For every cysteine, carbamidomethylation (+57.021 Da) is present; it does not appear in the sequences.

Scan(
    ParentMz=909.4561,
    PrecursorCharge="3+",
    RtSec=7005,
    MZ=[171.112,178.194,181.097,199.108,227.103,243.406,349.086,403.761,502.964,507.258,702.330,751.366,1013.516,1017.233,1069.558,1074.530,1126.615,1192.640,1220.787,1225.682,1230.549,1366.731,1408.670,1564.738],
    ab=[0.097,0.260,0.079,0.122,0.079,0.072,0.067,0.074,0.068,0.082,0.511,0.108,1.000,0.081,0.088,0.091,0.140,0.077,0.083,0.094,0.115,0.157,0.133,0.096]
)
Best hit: VATPVDWKDGDSVMVLPTIPEEEAK
Certainty: 0.60
Competing matches: nothing close
Explained peaks: y6 at 702.33 | y9 at 1013.52 | y9++ at 507.26 | y10 at 1126.62 | y11 at 1225.68 | b2 at 171.11 | b14++ at 751.37 | internal-TP-H2O at 181.10 | internal-TP at 199.11 | internal-PE at 227.10

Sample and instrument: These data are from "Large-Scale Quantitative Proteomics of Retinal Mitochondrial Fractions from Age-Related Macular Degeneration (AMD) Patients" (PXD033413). The sample comes from Homo sapiens. Proteins were cut into peptides with trypsin. Data acquired on Orbitrap Fusion Lumos.